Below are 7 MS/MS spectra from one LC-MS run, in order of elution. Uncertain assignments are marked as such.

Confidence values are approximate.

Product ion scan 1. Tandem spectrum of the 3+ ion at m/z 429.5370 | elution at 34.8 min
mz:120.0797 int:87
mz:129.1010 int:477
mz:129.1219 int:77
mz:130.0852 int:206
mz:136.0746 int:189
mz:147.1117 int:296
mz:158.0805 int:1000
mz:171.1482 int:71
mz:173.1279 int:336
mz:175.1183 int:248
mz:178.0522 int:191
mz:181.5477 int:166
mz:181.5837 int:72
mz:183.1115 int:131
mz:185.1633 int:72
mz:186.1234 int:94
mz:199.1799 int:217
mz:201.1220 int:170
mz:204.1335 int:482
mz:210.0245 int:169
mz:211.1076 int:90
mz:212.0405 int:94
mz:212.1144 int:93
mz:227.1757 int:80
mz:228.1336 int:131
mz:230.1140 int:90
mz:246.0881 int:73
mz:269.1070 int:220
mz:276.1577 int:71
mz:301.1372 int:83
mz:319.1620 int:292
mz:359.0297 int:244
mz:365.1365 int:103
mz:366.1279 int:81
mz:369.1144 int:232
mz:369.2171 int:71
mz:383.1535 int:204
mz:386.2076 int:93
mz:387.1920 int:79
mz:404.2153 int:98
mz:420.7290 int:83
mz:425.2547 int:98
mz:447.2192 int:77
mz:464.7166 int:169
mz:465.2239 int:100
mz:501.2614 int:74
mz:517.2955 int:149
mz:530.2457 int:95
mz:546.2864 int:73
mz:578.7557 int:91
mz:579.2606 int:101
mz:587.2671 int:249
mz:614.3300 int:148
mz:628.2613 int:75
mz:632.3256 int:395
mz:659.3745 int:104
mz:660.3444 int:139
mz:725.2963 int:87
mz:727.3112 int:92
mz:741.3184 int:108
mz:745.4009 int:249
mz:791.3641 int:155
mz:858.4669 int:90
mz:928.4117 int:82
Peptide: LNMHMNVQN(+0.98)GK
P(correct): 0.99
Precursor mass error: -1.2 ppm; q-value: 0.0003
Ion assignments: y1-H2O at 129.1010, y1-NH3 at 130.0852, y1 at 147.1117, y2-H2O at 186.1234, y2 at 204.1335, b2-NH3 at 211.1076, b2 at 228.1336, y3 at 319.1620, y4 at 447.2192, y8 2+ at 464.7166, y9 2+ at 530.2457, y5 at 546.2864, y10-NH3 2+ at 578.7557, y10-NH3 2+ iso1 at 579.2606, y10 2+ at 587.2671, b6 at 741.3184, y7 at 791.3641

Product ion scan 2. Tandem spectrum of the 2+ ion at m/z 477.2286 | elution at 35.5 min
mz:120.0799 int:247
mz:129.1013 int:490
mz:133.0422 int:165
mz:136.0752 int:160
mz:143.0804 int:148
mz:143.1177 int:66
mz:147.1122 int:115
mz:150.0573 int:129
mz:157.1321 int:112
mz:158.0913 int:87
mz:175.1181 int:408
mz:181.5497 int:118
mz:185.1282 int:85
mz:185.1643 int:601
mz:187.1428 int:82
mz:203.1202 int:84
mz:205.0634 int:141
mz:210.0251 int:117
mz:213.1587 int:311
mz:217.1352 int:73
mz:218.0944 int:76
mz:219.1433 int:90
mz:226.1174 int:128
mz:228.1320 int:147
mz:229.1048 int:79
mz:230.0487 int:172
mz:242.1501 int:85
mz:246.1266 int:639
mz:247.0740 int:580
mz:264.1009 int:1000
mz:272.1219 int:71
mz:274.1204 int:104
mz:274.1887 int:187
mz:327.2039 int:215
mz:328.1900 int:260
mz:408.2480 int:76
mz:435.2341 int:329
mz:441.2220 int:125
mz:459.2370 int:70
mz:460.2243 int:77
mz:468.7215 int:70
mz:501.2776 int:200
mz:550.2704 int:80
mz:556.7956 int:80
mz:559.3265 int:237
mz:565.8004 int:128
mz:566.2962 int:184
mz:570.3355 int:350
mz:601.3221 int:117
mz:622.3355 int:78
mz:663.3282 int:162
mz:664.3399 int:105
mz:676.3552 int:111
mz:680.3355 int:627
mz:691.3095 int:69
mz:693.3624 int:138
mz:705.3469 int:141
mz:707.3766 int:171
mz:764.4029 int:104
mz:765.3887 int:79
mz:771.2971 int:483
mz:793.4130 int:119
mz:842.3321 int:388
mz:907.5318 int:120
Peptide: C(+57.02)LNYEVR
P(correct): 0.98
Precursor mass error: -1.1 ppm; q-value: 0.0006
Ion assignments: a1 at 133.0422, immonium Y at 136.0752, y1-NH3 at 158.0913, y1 at 175.1181, a2 at 246.1266, b2 at 274.1204, y2 at 274.1887, p-NH3 2+ at 468.7215, y4 at 566.2962, y5 at 680.3355, y6 at 793.4130

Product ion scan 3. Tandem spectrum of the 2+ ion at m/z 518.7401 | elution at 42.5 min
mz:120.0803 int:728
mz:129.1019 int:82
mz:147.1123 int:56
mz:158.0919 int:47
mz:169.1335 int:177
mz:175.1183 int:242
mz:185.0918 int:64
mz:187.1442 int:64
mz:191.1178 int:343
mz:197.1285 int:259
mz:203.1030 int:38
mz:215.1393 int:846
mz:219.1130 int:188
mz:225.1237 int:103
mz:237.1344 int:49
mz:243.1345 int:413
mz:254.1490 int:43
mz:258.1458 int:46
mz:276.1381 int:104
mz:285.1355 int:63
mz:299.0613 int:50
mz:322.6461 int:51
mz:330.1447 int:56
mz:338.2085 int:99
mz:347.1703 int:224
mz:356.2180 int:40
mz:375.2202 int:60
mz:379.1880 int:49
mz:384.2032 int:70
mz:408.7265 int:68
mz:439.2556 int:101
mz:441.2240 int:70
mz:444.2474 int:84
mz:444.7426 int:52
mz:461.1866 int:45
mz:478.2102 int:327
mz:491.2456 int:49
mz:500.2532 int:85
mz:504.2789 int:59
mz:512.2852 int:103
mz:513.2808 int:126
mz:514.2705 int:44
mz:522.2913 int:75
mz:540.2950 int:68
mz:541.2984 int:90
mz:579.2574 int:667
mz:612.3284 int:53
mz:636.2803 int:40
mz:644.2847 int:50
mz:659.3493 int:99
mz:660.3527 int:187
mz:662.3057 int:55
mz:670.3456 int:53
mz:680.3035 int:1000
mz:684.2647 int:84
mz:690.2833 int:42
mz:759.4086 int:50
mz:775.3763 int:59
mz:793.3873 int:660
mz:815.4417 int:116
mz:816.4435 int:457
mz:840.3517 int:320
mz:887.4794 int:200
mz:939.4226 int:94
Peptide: PVGVC(+57.02)SMMR
P(correct): 0.80
Could also be: another sequence or form - 0.20
Ion assignments: y1-NH3 at 158.0919, a2 at 169.1335, y1 at 175.1183, b2 at 197.1285, b3 at 254.1490, y5 at 684.2647, y7 at 840.3517, y8 at 939.4226

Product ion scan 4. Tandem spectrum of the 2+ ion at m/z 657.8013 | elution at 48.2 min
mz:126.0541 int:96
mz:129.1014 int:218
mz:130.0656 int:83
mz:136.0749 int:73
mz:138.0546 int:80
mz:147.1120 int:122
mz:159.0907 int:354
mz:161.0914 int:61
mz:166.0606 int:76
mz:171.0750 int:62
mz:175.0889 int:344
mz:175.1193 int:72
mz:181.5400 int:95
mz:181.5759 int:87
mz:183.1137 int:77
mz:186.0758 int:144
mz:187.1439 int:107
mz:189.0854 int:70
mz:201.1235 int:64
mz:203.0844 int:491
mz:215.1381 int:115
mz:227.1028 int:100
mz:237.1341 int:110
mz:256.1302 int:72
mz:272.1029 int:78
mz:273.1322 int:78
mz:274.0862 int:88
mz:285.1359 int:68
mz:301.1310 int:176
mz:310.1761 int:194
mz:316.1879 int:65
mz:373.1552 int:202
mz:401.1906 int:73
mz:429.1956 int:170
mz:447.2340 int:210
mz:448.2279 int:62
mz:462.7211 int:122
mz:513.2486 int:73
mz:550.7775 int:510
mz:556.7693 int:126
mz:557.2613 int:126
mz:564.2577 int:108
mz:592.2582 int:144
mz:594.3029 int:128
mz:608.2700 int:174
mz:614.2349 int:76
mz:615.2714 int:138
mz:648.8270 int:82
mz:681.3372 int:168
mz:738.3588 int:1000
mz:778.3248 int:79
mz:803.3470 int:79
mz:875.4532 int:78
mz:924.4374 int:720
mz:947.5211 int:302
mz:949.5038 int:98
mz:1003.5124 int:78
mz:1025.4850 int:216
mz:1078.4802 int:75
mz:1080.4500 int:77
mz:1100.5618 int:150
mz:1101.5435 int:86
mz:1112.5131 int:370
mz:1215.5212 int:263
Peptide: VCSTWGSFHYK
P(correct): 0.99
Precursor mass error: +1.3 ppm; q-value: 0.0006
Ion assignments: y1-H2O at 129.1014, immonium Y at 136.0749, y1 at 147.1120, immonium W at 159.0907, internal-ST-CO at 161.0914, internal-ST-H2O at 171.0750, a2 at 175.0889, internal-ST at 189.0854, b2 at 203.0844, b3-H2O at 272.1029, internal-HY-CO at 273.1322, internal-FH at 285.1359, internal-HY at 301.1310, y2 at 310.1761, b4-H2O at 373.1552, y3 at 447.2340, y7 2+ at 462.7211, y8 2+ at 513.2486, y9 2+ at 556.7693, y4 at 594.3029, y10 2+ at 608.2700, y5 at 681.3372, y6 at 738.3588, y7 at 924.4374, y8 at 1025.4850, y9 at 1112.5131, y10 at 1215.5212

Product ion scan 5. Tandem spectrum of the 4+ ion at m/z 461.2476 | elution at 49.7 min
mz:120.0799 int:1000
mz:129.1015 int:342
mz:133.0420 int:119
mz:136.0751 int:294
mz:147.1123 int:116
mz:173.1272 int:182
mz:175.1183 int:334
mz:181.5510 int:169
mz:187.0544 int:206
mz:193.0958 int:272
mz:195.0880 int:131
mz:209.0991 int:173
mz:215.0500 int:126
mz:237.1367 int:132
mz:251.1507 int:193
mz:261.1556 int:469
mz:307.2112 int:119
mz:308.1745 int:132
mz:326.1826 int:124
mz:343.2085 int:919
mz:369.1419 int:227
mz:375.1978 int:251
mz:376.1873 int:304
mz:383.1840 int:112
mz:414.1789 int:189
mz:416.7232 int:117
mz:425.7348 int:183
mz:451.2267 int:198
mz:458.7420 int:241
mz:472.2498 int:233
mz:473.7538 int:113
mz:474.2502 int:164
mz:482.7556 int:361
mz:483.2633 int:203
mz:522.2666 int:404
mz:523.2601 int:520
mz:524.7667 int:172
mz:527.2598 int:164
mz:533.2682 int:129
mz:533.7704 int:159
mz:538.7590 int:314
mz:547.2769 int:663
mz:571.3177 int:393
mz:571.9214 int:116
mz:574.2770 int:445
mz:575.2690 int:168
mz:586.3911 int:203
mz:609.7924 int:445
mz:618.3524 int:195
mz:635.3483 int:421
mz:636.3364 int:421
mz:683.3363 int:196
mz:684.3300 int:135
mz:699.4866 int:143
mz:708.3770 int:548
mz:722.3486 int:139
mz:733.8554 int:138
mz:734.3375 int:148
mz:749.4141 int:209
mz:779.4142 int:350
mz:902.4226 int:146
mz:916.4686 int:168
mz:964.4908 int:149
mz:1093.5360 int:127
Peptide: KPVHGVMTNEIIFNNK as its M+1 isotope
P(correct): 0.90
Ion assignments: immonium F at 120.0799, y1-H2O at 129.1015, y1 at 147.1123, b5-H2O 2+ at 251.1507, y2 at 261.1556, b3-H2O at 307.2112, y3 at 375.1978, b8-H2O 2+ at 416.7232, b8 2+ at 425.7348, b9-H2O 2+ at 473.7538, b9 2+ at 482.7556, y4 at 522.2666, b10-NH3 2+ at 538.7590, b10 2+ at 547.2769, y5 at 635.3483, b7 at 749.4141, b9 at 964.4908, b10 at 1093.5360

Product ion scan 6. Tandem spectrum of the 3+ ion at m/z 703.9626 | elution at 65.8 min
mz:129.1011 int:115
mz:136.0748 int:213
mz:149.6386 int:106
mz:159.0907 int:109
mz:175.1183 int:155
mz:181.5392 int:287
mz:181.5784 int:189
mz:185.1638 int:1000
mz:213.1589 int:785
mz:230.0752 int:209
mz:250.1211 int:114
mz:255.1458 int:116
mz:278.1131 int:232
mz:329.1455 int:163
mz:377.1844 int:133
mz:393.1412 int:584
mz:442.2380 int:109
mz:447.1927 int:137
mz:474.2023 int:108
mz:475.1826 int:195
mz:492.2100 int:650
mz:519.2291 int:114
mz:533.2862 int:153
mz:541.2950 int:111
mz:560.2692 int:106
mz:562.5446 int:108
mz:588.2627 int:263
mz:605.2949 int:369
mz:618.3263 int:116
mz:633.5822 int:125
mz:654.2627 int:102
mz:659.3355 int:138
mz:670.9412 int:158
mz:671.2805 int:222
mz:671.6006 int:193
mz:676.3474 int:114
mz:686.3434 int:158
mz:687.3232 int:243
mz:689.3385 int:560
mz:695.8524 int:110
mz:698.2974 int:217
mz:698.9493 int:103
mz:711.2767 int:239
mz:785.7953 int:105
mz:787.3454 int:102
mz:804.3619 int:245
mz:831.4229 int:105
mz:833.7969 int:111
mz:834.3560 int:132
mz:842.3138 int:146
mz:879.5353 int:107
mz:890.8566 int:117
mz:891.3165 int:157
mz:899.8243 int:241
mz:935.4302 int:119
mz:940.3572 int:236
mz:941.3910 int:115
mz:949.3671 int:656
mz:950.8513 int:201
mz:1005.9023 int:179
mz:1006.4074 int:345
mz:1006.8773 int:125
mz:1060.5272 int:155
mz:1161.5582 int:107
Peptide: VLVDNYFC(+57.02)GAEDGLSC(+57.02)PR and a calcium ion in place of two protons (+37.947 Da), position not fixed by the fragments
P(correct): 0.90
Ion assignments: immonium Y at 136.0748, y1 at 175.1183, a2 at 185.1638, b2 at 213.1589, internal-DN at 230.0752, y2-NH3 at 255.1458, internal-NY at 278.1131, internal-VDN at 329.1455, internal-DNY at 393.1412, internal-VDNY at 492.2100, y4 at 519.2291, b5 at 541.2950, b6-H2O at 686.3434, b6-NH3 at 687.3232, y6 at 689.3385, y7-NH3 at 787.3454, y7 at 804.3619, y14-NH3 2+ at 833.7969, y14 2+ at 842.3138, y15-NH3 2+ at 891.3165, y15 2+ at 899.8243, y16-H2O 2+ at 940.3572, y16 2+ at 949.3671, y17 2+ at 1005.9023, y17 2+ iso1 at 1006.4074

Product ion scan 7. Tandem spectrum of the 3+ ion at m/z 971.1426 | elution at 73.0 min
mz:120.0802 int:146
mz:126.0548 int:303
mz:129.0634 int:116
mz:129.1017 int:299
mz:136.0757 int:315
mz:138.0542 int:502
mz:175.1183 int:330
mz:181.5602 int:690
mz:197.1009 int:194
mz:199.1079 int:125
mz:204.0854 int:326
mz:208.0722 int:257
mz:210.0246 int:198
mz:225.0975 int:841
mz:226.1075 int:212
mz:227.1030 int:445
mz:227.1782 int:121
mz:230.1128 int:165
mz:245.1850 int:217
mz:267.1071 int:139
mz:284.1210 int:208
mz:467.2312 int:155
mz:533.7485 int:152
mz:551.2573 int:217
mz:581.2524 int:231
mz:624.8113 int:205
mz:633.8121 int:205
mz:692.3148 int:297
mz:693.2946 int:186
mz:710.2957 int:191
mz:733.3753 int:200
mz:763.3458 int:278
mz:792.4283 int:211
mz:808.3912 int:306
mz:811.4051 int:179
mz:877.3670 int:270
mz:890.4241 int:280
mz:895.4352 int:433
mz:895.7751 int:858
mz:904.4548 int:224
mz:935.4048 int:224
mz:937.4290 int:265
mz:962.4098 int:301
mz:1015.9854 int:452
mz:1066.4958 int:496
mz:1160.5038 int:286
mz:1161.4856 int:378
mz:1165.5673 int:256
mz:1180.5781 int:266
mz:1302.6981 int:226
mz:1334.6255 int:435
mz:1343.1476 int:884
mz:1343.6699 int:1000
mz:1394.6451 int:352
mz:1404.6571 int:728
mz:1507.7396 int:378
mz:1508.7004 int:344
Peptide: KYQMTGVEEVTQIPQEEHAANGPELL
P(correct): 0.90
Precursor mass error: -0.3 ppm; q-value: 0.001
Ion assignments: immonium Y at 136.0757, y2 at 245.1850, internal-GPE at 284.1210, b9 2+ at 533.7485, b4 at 551.2573, b11-H2O 2+ at 624.8113, b11 2+ at 633.8121, b6-NH3 at 692.3148, b7 at 808.3912, y9-NH3 at 904.4548, b8 at 937.4290, b9 at 1066.4958, b10 at 1165.5673, b12 at 1394.6451, y13 at 1404.6571, b13 at 1507.7396

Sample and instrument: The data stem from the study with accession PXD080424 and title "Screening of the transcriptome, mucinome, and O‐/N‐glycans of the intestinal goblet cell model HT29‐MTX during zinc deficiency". Organism: Homo sapiens. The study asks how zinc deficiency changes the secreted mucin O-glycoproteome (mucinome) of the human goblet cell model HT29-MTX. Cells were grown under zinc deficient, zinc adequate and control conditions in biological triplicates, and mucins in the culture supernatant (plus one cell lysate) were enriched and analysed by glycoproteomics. Proteolysis: trypsin. The measurements used Orbitrap Eclipse as the mass spectrometer and HCD for fragmentation.